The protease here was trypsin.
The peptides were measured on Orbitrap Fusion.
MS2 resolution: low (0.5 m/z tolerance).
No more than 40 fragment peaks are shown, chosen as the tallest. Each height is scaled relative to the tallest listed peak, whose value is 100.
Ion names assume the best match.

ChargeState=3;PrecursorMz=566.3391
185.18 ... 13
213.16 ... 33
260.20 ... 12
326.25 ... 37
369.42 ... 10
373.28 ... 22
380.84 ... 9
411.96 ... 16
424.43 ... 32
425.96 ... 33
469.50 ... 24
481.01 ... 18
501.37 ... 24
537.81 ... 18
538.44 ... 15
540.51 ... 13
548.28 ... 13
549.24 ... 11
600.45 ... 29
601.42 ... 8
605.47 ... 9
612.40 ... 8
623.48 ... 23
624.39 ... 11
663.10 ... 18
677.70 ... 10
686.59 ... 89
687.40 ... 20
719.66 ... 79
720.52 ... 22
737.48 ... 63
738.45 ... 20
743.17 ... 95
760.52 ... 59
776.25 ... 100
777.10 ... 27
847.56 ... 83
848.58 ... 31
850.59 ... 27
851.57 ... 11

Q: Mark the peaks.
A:
776.25  b14²⁺
743.17  y13²⁺
686.59  y12²⁺
847.56  y7
719.66  b13²⁺
737.48  b7
760.52  y6
326.25  b3
213.16  b2
425.96  b8²⁺
424.43  y7²⁺
848.58  y7 13C
600.45  y5
850.59  b8
469.50  b9²⁺
501.37  y4
623.48  b6
373.28  y3
738.45  b7 13C
481.01  y8²⁺
663.10  b12²⁺
537.81  y9²⁺
540.51  b10-H2O²⁺
185.18  a2
260.20  y2
851.57  b8 13C
624.39  b6 13C
369.42  b7²⁺
605.47  b6-H2O
380.84  y6²⁺
601.42  y5 13C

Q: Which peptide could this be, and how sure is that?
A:
#1 VLLPSINISC(+57.02)VQLIK | 0.99

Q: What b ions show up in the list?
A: b2, b3, b6, b7, b8, b9, b12, b13 and b14.